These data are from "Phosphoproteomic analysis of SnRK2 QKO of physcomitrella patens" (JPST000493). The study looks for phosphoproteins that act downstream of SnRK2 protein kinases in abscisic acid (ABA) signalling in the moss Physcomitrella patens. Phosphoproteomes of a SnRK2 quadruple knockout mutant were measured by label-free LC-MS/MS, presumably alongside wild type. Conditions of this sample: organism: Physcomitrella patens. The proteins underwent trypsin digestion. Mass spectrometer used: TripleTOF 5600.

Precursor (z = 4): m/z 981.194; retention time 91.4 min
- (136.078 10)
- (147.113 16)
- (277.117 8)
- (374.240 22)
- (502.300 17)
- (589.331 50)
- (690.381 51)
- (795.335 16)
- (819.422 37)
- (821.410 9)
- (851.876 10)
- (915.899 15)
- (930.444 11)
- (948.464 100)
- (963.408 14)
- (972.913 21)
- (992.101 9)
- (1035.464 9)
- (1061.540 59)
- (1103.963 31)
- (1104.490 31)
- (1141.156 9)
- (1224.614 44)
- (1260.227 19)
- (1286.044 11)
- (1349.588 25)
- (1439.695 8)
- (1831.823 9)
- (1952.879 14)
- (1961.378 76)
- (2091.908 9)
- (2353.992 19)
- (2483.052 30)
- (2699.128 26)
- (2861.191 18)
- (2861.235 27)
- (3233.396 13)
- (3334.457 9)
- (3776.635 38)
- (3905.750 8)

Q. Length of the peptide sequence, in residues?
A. Length: 33 residues.

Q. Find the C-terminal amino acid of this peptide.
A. K, lysine.

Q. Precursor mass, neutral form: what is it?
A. Neutral mass = 4 × (m/z − 1.00728) = 3920.747 Da.

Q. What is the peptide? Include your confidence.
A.
* FGSGNRDNDEERPDLQNFDFESQYLEETSQQVK: 0.99

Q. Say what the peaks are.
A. 136.08 = immonium Y | 147.11 = y1 | 277.12 = int FE | 374.24 = y3 | 502.30 = y4 | 589.33 = y5 | 690.38 = y6 | 795.34 = b14²⁺ | 819.42 = y7 | 851.88 = b15²⁺ | 915.90 = b16²⁺ | 930.44 = y8-H2O | 948.46 = y8 | 963.41 = b9 | 972.91 = b17²⁺ | 992.10 = b25³⁺ | 1061.54 = y9 | 1103.96 = b19²⁺ | 1224.61 = y10 | 1349.59 = b23²⁺ | 1439.70 = y12 | 1961.38 = precursor²⁺ | 2091.91 = b18 | 2353.99 = b20 | 2483.05 = b21 | 2861.19 = b24